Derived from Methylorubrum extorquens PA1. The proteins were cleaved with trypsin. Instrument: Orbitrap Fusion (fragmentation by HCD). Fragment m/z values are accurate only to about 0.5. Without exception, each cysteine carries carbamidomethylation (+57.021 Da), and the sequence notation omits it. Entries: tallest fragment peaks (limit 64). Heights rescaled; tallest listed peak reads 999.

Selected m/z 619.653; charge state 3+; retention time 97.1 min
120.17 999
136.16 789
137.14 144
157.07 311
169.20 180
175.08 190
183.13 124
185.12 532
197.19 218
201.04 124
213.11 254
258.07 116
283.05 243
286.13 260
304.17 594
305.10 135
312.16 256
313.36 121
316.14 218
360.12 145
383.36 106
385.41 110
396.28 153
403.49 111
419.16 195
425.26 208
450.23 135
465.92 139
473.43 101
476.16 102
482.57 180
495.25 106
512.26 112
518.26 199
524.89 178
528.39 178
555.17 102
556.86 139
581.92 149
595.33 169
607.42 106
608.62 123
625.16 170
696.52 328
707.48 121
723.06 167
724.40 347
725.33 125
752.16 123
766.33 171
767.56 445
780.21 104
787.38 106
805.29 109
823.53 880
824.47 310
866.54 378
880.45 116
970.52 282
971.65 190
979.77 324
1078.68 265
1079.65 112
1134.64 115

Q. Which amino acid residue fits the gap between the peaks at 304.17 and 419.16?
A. gap=114.99; residue=aspartate (D); residue mass=115.03

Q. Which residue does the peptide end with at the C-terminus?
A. R, that is, arginine.

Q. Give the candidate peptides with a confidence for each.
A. IVSLDPVYFGFTVDER
Confidence in the match: confident

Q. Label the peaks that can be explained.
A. {"120.17": "immonium F", "136.16": "immonium Y", "304.17": "y2", "185.12": "a2", "724.40": "b7", "157.07": "y1-18", "970.52": "y8", "286.13": "y2-18", "213.11": "b2", "518.26": "y4", "419.16": "y3", "971.65": "y8 isotope", "175.08": "y1", "528.39": "b5", "766.33": "y6", "723.06": "y12^2", "725.33": "b7 isotope"}

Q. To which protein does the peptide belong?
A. RND efflux transporter, MFP subunit (TK0001_0802, A0A1P8QN76), residues 202 to 217 (other genes whose proteins hold it: 2).